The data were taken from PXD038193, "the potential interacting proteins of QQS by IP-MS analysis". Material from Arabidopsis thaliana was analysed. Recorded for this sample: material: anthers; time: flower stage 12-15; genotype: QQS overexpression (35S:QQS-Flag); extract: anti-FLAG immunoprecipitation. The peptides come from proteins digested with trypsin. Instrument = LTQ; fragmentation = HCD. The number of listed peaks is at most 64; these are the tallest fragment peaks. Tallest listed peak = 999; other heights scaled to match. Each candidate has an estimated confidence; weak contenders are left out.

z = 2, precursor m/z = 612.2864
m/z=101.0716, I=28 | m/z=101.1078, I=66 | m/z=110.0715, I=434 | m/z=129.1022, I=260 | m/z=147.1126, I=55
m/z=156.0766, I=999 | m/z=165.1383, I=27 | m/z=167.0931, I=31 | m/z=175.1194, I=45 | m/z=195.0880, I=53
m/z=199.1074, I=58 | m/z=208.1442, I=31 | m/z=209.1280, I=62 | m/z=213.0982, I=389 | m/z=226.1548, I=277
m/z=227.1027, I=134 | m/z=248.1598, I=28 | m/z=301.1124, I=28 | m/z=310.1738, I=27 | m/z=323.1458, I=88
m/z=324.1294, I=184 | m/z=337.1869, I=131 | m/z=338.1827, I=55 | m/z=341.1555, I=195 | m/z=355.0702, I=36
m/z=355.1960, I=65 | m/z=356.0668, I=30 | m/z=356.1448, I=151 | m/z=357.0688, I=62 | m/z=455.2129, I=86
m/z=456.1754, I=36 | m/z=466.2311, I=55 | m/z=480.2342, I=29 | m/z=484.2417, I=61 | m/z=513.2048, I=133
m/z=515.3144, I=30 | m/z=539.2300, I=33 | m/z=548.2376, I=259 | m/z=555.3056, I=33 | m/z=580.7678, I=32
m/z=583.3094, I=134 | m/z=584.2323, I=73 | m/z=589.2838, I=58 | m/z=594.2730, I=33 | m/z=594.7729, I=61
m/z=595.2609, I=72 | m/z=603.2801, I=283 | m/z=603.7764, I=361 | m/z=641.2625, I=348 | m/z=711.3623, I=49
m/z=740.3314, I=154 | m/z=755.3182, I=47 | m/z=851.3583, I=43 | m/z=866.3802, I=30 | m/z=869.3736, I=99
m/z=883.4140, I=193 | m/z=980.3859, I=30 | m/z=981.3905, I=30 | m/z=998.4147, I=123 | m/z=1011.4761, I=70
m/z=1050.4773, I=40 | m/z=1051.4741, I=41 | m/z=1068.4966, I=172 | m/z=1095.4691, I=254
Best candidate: KPEEVGAGDQGH
Est. probability: 99%
Close rivals: none found
Share of listed intensity explained: 84%; Bond coverage: 9 of 11; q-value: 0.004; Protein match: S-adenosylmethionine synthase 4 (METK4, Q9LUT2); Taxon: Arabidopsis thaliana
Matched peaks:
156.08 y1
213.10 y2
341.16 y3
513.20 y5
641.26 y7
740.33 y8
869.37 y9
998.41 y10
1095.47 y11
548.24 y11 2+
226.15 b2
355.20 b3
484.24 b4
583.31 b5
711.36 b7
883.41 b9
1011.48 b10
1068.50 b11
195.09 y2-H2O
323.15 y3-H2O
324.13 y3-NH3
851.36 y9-H2O
981.39 y10-NH3
539.23 y11-H2O 2+
208.14 b2-H2O
209.13 b2-NH3
337.19 b3-H2O
466.23 b4-H2O
866.38 b9-NH3
1050.48 b11-H2O
1051.47 b11-NH3
101.11 a1
603.28 prec-H2O 2+
603.78 prec-NH3 2+
199.11 internal-PE-CO
227.10 internal-PE
301.11 internal-GDQ
356.14 internal-PEE
455.21 internal-PEEV
101.07 immonium Q
110.07 immonium H